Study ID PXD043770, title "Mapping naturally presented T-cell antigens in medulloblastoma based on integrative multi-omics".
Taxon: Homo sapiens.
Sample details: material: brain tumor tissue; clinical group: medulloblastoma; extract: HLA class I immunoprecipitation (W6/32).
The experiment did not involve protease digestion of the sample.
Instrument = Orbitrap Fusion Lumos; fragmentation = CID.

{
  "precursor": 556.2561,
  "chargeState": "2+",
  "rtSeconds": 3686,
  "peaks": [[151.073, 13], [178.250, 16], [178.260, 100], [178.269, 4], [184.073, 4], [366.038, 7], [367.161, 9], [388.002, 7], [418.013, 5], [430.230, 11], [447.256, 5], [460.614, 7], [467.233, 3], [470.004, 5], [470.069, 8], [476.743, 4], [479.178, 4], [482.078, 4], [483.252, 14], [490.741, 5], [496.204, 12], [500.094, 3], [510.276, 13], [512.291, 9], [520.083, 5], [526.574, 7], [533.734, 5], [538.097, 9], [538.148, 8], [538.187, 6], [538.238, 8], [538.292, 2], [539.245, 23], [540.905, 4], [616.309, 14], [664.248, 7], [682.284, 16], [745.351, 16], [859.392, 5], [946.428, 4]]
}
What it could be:
1) TTVQWENSF [99%]
Precursor mass error: -0.5 ppm
Matched intensity: 22%
Bond coverage: 5 of 8
Organism: Homo sapiens
Fragment assignments: y3 = 367.161 | b4 = 430.230 | y4-NH3 = 479.178 | y4 = 496.204 | b5 = 616.309 | y5 = 682.284 | b6 = 745.351 | b7 = 859.392 | b8 = 946.428